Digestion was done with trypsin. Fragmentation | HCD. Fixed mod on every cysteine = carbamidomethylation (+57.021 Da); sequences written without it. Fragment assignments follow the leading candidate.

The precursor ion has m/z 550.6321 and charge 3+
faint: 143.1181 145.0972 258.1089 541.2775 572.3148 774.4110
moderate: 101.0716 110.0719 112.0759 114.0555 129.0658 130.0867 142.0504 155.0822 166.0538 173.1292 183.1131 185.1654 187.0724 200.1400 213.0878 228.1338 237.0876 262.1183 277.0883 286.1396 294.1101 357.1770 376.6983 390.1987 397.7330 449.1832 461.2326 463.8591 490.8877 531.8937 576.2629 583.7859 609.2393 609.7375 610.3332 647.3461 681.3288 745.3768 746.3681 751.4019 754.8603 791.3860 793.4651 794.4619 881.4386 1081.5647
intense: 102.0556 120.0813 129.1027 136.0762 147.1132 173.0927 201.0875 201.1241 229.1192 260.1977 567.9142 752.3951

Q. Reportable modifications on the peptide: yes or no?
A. Yes, the peptide carries deamidation on Q10.

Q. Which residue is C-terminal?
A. K, that is, lysine.

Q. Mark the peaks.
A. 147.11 (y1+), 260.20 (y2+), 752.40 (y6+), 376.70 (y6++), 881.44 (y7+), 1081.56 (y9+), 541.28 (y9++), 229.12 (b2+), 357.18 (b3+), 129.10 (y1-H2O+), 130.09 (y1-NH3+), 201.12 (a2+), 101.07 (imm Q), 102.06 (imm E), 110.07 (imm H)

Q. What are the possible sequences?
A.
1) VEQVLSLEPQ[+0.9840]HELK - 99%

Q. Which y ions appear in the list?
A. y1, y2, y6, y7 and y9.

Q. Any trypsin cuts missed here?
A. There are none.